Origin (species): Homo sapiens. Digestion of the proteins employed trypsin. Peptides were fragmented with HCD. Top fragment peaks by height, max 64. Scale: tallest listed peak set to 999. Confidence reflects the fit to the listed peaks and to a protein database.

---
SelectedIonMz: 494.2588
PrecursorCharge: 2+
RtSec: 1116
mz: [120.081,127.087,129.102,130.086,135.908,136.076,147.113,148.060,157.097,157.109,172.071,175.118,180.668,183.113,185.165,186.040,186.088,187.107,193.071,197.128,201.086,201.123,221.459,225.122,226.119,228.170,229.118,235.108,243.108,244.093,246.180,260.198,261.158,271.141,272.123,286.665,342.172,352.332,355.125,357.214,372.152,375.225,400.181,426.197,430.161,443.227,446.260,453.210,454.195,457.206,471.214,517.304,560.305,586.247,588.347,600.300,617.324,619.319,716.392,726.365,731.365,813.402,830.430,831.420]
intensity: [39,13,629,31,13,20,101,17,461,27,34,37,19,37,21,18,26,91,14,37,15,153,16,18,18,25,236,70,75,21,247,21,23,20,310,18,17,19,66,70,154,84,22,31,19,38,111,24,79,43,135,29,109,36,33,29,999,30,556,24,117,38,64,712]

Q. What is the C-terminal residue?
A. That is lysine (K).

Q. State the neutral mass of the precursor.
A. The expression (m/z − 1.00728) × 2 evaluates to 986.503 Da.

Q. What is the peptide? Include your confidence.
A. {"[Carbamyl]-LDVGNAEVK": "99%"}

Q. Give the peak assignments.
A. a1 at 129.102, y1-NH3 at 130.086, y1 at 147.113, b1 at 157.097, GN internal at 172.071, NA internal at 186.088, AE internal at 201.086, EV-CO internal at 201.123, y2-H2O at 228.170, EV internal at 229.118, GNA internal at 243.108, y2 at 246.180, VGN internal at 271.141, b2 at 272.123, y3-H2O at 357.214, GNAE internal at 372.152, y3 at 375.225, y4 at 446.260, y5 at 560.305, y6-NH3 at 600.300, y6 at 617.324, y7 at 716.392, y8-H2O at 813.402, y8 at 831.420

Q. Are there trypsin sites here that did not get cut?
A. None.